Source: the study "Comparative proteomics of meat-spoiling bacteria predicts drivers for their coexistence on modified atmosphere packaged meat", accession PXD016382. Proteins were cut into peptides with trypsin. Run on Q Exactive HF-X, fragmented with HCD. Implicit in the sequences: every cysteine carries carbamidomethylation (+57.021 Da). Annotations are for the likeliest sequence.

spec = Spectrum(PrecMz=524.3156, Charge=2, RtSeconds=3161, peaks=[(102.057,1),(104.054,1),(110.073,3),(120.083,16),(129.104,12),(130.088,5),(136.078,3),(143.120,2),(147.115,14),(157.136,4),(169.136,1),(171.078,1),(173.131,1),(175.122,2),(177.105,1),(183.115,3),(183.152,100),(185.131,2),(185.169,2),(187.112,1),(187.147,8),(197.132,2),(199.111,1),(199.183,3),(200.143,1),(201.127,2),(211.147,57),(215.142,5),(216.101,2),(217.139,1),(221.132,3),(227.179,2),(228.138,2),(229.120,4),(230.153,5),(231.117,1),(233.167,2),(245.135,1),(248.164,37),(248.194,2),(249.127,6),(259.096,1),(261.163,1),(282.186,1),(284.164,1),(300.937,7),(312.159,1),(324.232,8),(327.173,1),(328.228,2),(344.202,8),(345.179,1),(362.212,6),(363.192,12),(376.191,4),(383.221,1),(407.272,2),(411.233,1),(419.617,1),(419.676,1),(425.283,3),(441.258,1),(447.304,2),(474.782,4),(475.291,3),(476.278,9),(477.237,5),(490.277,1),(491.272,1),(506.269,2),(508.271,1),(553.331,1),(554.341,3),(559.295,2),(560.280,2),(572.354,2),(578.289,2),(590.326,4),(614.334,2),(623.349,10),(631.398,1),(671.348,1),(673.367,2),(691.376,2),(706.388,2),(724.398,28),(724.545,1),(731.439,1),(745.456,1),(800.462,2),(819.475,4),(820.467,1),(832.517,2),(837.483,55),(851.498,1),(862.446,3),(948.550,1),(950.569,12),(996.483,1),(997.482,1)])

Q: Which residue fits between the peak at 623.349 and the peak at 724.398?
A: Observed 101.049, residue mass 101.048, matched to threonine (T).

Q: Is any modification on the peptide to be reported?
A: No, none.

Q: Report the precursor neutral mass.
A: With 1.00728 as the proton mass, (m/z − 1.00728) × 2 = 1046.617 Da.

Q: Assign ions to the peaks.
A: 147.115 is y1 +K, 248.164 is y2 +T, 363.192 is y3 +D, 476.278 is y4 +I, 623.349 is y5 +F, 724.398 is y6 +T, 837.483 is y7 +I, 950.569 is y8 +I, 211.147 is b2 +PI, 324.232 is b3 +I, 425.283 is b4 +T, 572.354 is b5 +F, 800.462 is b7 +ID, 129.104 is y1-H2O, 130.088 is y1-NH3, 230.153 is y2-H2O, 345.179 is y3-H2O, 706.388 is y6-H2O, 819.475 is y7-H2O, 407.272 is b4-H2O, 554.341 is b5-H2O, 183.152 is a2, 187.147 is int IT-CO, 197.132 is int IT-H2O, 199.183 is int II-CO, 201.127 is int ID-CO, 215.142 is int IT, 221.132 is int TF-CO, 227.179 is int II, 229.120 is int ID, 231.117 is int TF-H2O, 233.167 is int FI-CO, 249.127 is int TF, 261.163 is int FI, 328.228 is int IIT, 344.202 is int ITF-H2O, 362.212 is int ITF, 376.191 is int FID, 120.083 is imm(F)

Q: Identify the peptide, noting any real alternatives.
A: PIITFIDTK
Match confidence: 99%

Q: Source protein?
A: Acetyl-coenzyme A carboxylase carboxyl transferase subunit alpha (accA, A0A1D2LE85, Brochothrix thermosphacta), residues 152 to 160.

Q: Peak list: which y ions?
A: y1, y2, y3, y4, y5, y6, y7 and y8.